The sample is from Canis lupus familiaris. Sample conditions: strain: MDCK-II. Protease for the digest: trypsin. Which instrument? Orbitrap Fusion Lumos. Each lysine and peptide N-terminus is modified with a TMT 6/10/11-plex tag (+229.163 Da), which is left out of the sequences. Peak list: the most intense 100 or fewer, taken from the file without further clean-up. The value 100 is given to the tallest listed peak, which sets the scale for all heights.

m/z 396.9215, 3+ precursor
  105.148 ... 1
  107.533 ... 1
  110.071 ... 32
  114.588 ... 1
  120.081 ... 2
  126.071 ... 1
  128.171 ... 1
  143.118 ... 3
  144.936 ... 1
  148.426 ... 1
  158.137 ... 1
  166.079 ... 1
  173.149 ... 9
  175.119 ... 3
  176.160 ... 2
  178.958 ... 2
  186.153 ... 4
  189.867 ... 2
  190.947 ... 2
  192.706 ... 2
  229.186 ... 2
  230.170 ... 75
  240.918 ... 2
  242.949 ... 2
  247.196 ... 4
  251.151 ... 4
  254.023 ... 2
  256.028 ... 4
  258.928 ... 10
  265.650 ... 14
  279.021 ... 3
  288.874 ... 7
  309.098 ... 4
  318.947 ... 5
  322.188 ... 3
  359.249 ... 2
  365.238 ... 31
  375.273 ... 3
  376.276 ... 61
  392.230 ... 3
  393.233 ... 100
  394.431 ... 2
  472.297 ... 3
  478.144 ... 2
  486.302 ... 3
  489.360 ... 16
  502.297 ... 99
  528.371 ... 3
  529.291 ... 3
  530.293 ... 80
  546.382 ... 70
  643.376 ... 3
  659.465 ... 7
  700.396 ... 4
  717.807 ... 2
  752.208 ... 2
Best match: GWGLVAK, 0.70
Matched peaks: 230.17 [whole tag] | 359.25 [y1-17] | 376.28 [y1] | 502.30 [a3] | 528.37 [y3-18] | 530.29 [b3] | 546.38 [y3] | 643.38 [b4] | 659.47 [y4]